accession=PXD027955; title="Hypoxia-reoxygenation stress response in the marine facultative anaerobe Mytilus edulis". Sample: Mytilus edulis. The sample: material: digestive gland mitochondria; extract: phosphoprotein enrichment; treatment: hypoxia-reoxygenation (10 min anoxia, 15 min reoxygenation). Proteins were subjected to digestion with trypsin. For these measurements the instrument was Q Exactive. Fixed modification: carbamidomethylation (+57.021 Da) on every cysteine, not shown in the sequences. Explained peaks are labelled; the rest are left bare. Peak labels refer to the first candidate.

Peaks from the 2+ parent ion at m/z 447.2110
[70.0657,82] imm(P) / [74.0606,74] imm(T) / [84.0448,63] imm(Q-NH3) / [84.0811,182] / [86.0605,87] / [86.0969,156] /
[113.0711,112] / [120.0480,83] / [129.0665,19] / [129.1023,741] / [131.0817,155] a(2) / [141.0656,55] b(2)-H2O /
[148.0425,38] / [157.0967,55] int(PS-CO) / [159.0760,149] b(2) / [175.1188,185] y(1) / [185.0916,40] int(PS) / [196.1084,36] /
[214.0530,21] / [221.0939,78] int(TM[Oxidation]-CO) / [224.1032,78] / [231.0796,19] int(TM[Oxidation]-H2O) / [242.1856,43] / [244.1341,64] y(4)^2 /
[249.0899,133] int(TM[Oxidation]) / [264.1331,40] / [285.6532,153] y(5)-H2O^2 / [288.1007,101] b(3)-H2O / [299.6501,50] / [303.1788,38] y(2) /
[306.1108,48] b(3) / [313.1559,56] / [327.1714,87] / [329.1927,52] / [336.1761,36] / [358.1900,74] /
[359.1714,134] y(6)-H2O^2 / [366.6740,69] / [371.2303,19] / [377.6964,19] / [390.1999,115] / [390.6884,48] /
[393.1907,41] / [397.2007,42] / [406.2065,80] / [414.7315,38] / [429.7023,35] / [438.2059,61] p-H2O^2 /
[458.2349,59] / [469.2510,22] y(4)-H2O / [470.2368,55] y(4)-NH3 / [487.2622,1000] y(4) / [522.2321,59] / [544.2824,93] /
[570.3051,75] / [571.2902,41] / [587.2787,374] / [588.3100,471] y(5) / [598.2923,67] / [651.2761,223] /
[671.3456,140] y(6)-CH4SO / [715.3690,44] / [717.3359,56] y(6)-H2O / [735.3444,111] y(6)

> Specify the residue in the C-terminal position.
Arginine [R].

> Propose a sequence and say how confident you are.
GTM[Oxidation]TPSQR (0.99)

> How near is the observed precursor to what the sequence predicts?
Expected m/z 447.2109; deviation +0.2 ppm.

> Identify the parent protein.
RP-L10Ae (MEDL_15486, A0A8S3R1D1), residues 152 to 159.

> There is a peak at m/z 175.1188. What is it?
The peak at m/z 175.1188 is the ion y(1), which here means the last residue (R), charge 1+.

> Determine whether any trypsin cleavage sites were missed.
Zero.